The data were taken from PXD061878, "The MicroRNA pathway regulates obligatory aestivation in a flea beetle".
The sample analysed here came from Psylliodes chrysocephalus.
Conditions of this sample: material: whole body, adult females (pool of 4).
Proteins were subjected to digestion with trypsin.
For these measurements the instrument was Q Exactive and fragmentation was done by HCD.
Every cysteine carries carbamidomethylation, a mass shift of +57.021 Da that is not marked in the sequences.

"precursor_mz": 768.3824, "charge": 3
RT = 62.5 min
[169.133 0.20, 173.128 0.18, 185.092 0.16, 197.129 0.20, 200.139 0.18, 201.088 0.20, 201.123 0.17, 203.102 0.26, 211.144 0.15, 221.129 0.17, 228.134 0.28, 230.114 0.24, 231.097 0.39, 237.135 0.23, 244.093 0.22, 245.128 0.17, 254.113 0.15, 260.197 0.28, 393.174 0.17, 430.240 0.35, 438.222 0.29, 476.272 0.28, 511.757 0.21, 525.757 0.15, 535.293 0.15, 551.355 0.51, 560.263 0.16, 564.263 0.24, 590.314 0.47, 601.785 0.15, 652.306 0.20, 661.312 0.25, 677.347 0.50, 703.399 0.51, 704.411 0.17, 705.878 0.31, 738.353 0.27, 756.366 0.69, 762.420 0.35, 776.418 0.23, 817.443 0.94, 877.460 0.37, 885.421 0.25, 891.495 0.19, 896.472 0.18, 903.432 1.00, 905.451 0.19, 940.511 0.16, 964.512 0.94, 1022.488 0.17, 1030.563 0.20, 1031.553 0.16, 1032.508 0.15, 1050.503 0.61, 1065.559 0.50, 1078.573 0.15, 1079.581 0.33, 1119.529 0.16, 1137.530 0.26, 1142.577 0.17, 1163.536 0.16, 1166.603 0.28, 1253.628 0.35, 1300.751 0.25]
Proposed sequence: ENLRQDFFSTTFNLNSEIK - very strong
Theoretical neutral mass: 2302.1230 Da
Precursor mass error: +1.0 ppm
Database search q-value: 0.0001
Protein match: Apolipophorin (PSYICH_LOCUS3168, A0A9P0CET2)
Protein positions: 190-208
Protein's organism: Psylliodes chrysocephalus
Order not fixed by the main ion series: E1-N2, L3-D6, S16-E17, I18-K19
Peaks accounted for: b7+ 903.432 | y8+ 964.512 | y7+ 817.443 | b6+ 756.366 | b8+ 1050.503 | y6+ 703.399 | y9+ 1065.559 | y5+ 590.314 | y11+ 1253.628 | internal NL 228.134 | y4+ 476.272 | y10+ 1166.603 | y2+ 260.197 | b6-H2O+ 738.353 | internal TT 203.102 | b9+ 1137.530 | b7-H2O+ 885.421 | b11-H2O++ 661.312 | b2+ 244.093 | internal NL-CO 200.139 | b9-H2O++ 560.263 | b9-H2O+ 1119.529 | internal TT-H2O 185.092 | b8++ 525.757